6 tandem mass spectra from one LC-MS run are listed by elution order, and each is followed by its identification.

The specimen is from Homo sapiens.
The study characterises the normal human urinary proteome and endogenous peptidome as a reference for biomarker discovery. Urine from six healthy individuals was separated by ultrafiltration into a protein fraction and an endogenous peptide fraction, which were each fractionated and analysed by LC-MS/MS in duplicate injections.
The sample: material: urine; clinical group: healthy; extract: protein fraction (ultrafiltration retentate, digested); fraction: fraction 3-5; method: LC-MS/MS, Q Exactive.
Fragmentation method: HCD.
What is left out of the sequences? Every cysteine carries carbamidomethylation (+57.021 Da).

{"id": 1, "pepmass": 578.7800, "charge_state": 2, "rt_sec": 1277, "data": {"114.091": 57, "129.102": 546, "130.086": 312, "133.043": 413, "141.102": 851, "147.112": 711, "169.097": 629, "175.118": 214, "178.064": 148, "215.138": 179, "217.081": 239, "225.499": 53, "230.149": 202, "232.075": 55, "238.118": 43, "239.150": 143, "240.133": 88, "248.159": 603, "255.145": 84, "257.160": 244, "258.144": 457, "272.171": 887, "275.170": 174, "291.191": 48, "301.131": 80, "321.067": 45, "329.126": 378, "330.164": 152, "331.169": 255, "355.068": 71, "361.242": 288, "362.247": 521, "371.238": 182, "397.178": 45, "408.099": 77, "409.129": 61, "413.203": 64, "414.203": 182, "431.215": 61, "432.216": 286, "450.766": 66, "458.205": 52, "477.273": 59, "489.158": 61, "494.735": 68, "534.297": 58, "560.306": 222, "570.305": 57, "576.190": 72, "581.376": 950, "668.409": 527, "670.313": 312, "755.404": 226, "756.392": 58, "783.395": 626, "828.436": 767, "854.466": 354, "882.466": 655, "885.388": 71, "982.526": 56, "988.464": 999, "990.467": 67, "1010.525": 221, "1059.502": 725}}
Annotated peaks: y(8) = 988.46, y(5) = 581.38, y(2) = 272.17, a(2) = 141.10, y(7) = 828.44, y(9) = 1059.50, b(2) = 169.10, y(6) = 668.41, immonium C(cam) = 133.04, b(3) = 329.13, y(1) = 175.12, y(3) = 371.24, y(2)-NH3 = 255.15, a(3) = 301.13, int(CCS) = 408.10, b(5) = 576.19, b(8) = 885.39, y(8)++ = 494.74, b(4) = 489.16, int(AC) = 232.08, int(CSPI) = 458.21, y(5)++ = 291.19, int(CC) = 321.07
Proposed peptide: PACCSPIVPR
Confidence in the match: 0.90
Alternative assignments: none close

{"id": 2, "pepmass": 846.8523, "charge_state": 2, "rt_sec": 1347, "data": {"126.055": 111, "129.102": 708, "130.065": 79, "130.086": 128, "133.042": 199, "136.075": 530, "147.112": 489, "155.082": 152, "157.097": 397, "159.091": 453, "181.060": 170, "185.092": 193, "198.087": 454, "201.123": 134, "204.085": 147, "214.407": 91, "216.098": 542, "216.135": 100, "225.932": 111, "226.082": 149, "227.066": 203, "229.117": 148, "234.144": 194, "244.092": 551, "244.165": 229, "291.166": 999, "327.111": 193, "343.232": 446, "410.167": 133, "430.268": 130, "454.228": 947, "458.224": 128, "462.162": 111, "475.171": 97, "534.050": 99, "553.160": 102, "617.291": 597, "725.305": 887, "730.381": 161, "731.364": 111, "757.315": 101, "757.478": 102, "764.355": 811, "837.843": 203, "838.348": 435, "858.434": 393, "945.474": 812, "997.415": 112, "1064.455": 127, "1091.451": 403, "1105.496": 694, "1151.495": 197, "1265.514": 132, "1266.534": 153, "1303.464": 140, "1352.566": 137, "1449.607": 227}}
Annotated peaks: y(3) = 291.17, y(4) = 454.23, y(13)++ = 725.31, y(9) = 945.47, y(1)-H2O = 129.10, y(10) = 1105.50, y(5) = 617.29, b(2) = 244.09, a(2) = 216.10, immonium Y = 136.08, y(1) = 147.11, p-NH3++ = 838.35, int(PS-CO) = 157.10, y(8) = 858.43, y(13) = 1449.61, b(2)-NH3 = 227.07, p-H2O++ = 837.84, immonium C(cam) = 133.04, y(2) = 234.14, int(PS) = 185.09, y(6) = 730.38, b(2)-H2O = 226.08, y(12) = 1352.57, b(4)-H2O = 410.17, y(11) = 1265.51, y(1)-NH3 = 130.09, y(2)-H2O = 216.14
Proposed peptide: QDPSCCSGALYYGSK
Confidence in the match: 0.99
Alternative assignments: none close

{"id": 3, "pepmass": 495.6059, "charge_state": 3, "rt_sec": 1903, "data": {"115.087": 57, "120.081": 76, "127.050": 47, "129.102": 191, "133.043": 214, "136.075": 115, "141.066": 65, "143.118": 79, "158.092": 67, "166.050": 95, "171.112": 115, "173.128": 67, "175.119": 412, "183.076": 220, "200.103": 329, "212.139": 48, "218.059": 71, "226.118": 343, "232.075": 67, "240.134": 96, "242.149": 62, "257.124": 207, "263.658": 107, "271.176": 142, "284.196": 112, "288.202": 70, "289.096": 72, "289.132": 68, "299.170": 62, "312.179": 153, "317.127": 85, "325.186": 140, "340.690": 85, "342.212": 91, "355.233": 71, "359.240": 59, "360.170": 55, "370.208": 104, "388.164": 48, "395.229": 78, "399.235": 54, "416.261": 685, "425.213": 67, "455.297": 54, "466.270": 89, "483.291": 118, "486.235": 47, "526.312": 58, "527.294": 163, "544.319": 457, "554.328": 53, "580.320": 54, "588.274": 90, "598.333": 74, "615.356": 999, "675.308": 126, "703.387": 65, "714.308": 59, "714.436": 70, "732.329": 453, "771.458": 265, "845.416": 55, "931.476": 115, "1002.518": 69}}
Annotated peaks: y(6) = 615.36, y(4) = 416.26, y(5) = 544.32, y(1) = 175.12, b(2) = 200.10, b(2)-NH3 = 183.08, immonium C(cam) = 133.04, b(3) = 257.12, y(5)-NH3 = 527.29, y(2)-NH3 = 271.18, b(5) = 483.29, int(GL) = 171.11, y(9) = 931.48, int(GLL) = 284.20, b(4) = 370.21, y(3)-NH3 = 342.21, b(5)-NH3 = 466.27, int(CGV) = 317.13, int(GL-CO) = 143.12, y(6)-NH3 = 598.33, int(ACG) = 289.10, int(CG) = 218.06, int(GLLA) = 355.23, y(2) = 288.20, y(10) = 1002.52, y(1)-NH3 = 158.09, int(AC) = 232.08, int(GAL) = 242.15, int(QGL) = 299.17, y(3) = 359.24, y(4)-NH3 = 399.24, a(5) = 455.30, b(6) = 554.33, int(ACGV) = 388.16
Proposed peptide: AQGLLACGVAQGALR
Confidence in the match: 0.99
Alternative assignments: none close

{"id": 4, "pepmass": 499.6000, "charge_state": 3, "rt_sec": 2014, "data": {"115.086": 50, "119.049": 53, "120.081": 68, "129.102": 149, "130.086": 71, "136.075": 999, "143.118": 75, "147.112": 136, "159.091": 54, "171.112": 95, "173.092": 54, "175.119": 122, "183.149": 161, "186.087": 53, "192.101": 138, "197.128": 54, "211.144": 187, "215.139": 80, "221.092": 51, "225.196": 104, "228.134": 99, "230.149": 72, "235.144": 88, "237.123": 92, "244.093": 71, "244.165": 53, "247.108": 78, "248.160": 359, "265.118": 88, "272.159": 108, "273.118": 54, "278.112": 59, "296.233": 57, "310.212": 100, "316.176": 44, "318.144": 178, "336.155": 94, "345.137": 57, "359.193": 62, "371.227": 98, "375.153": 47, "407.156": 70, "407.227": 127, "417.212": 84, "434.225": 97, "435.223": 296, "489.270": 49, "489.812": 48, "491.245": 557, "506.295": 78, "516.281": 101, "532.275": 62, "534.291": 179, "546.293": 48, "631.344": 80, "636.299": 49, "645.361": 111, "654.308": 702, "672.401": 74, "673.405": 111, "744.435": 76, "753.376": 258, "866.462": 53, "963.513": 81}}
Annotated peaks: immonium Y = 136.08, y(6) = 654.31, y(5) = 491.25, y(2) = 248.16, b(4) = 435.22, y(7) = 753.38, int(PL) = 211.14, b(5) = 534.29, b(3)-H2O = 318.14, int(PL-CO) = 183.15, y(1)-H2O = 129.10, y(1) = 147.11, a(4) = 407.23, int(TAV) = 272.16, b(5)-H2O = 516.28, int(VPL) = 310.21, int(TAVV) = 371.23, y(4) = 434.23, int(AV) = 171.11, b(3) = 336.16, a(2) = 237.12, b(2) = 265.12, b(4)-H2O = 417.21, y(9) = 963.51, b(6) = 631.34, b(2)-H2O = 247.11, a(5) = 506.30, b(7) = 744.44, int(AV-CO) = 143.12, y(2)-H2O = 230.15, int(GGE) = 244.09, y(1)-NH3 = 130.09, int(YGGE) = 407.16, y(3)-H2O = 359.19, int(YGG) = 278.11, int(GGET) = 345.14, int(VP) = 197.13, int(TA) = 173.09, y(8) = 866.46, int(YG) = 221.09, y(6)-H2O = 636.30
Proposed peptide: YTAVVPLVYGGETK
Confidence in the match: 0.90
Alternative assignments: none close

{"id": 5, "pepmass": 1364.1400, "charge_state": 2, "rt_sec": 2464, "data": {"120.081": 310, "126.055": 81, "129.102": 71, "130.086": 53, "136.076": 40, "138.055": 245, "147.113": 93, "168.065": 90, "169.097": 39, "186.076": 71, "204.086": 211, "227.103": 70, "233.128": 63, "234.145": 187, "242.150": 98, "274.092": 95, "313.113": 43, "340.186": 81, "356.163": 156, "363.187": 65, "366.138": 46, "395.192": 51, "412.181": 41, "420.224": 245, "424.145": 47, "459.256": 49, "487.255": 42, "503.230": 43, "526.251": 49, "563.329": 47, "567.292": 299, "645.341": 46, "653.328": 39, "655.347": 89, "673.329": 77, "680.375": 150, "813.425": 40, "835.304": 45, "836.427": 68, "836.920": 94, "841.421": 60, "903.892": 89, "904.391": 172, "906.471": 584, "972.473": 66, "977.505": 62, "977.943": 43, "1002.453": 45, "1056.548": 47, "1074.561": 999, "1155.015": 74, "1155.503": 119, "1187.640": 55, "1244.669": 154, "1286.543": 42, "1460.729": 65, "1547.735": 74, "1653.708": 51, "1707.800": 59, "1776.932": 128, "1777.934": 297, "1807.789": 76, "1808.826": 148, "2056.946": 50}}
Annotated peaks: y(9) = 1074.56, y(7) = 906.47, immonium F = 120.08, y(4) = 567.29, y(3) = 420.22, y(2) = 234.15, y(11) = 1244.67, y(5) = 680.38, b(2) = 242.15, y(1) = 147.11, int(PAPEIF) = 655.35, int(PEI) = 340.19, int(PEIFW) = 673.33, y(1)-H2O = 129.10, int(PE) = 227.10, y(13) = 1460.73, y(8) = 977.51, y(15) = 1707.80, y(10) = 1187.64, y(1)-NH3 = 130.09, int(PAPE) = 395.19, b(16) = 1653.71, y(18) = 2056.95, y(9)-H2O = 1056.55, b(10)-H2O = 1002.45, int(PEIF) = 487.26, int(PA) = 169.10, b(7)-H2O = 653.33
Proposed peptide: LQEGGSVTM[Oxidation]TCSSEGLPAPEIFWSK
Confidence in the match: 0.99
Alternative assignments: none close

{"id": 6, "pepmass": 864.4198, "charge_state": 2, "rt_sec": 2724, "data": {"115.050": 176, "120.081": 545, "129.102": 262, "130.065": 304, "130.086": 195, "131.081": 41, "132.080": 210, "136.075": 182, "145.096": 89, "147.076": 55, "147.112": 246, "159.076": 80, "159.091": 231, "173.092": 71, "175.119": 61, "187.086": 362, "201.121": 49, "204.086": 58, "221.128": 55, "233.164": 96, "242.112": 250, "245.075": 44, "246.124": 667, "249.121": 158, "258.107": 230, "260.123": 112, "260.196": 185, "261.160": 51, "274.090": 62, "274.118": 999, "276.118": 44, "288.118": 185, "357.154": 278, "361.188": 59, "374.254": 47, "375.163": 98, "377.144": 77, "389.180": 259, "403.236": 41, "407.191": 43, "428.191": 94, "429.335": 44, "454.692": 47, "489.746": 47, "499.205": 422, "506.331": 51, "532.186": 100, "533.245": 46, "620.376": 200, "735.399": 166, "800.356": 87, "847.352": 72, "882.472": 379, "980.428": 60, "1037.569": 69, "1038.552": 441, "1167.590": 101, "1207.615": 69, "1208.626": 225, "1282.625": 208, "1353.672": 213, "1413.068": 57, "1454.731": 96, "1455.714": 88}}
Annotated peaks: b(2) = 274.12, a(2) = 246.12, immonium F = 120.08, y(9) = 1038.55, y(7) = 882.47, b(3)-H2O = 357.15, y(1)-H2O = 129.10, y(1) = 147.11, immonium W = 159.09, y(12) = 1353.67, y(11) = 1282.63, y(5) = 620.38, y(1)-NH3 = 130.09, int(TAD) = 288.12, y(2) = 260.20, y(6) = 735.40, y(10) = 1167.59, b(3) = 375.16, y(13) = 1454.73, b(4)-H2O = 428.19, int(TA-CO) = 145.10, int(FDN) = 377.14, int(TA) = 173.09, int(NFV) = 361.19, y(4) = 506.33, int(DE) = 245.08
Proposed peptide: SWTADEGVFDNFVLK
Confidence in the match: 0.99
Alternative assignments: none close